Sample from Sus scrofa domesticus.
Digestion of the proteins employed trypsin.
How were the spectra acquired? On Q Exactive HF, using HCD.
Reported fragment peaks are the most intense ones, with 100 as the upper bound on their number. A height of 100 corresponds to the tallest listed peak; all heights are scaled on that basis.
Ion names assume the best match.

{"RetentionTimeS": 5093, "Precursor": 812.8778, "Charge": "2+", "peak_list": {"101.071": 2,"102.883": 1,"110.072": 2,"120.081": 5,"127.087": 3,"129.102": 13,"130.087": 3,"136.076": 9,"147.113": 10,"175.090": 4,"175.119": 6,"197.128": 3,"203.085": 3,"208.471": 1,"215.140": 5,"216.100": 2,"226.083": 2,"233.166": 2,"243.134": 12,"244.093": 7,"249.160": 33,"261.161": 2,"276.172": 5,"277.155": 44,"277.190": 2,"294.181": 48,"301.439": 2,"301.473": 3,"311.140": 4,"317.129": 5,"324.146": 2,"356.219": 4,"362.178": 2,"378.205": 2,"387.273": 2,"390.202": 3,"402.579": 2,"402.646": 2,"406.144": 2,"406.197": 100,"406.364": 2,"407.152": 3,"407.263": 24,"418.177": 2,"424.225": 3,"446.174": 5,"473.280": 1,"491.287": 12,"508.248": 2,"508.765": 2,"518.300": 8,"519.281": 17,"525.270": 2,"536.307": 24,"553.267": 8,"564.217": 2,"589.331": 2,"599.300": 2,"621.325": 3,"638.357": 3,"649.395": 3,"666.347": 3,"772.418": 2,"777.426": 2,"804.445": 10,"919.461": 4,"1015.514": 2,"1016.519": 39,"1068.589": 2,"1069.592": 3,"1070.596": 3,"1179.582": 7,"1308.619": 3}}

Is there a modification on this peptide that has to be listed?
Yes, the peptide bears carbamidomethylation on C9.

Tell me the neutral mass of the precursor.
Take the m/z, subtract 1.00728, multiply what remains by 2, and you get 1623.741 Da.

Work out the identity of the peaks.
y1 = 175.119, y3 = 387.273, y7 = 804.445, y8 = 919.461, y9 = 1016.519, y9(2+) = 508.765, y10 = 1179.582, y11 = 1308.619, b2 = 203.085, b3 = 317.129, b4 = 446.174, a2 = 175.090, a4 = 418.177, imm(Y) = 136.076

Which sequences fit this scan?
AMNEYPDSC[Carbamidomethyl]AVLVR (99%)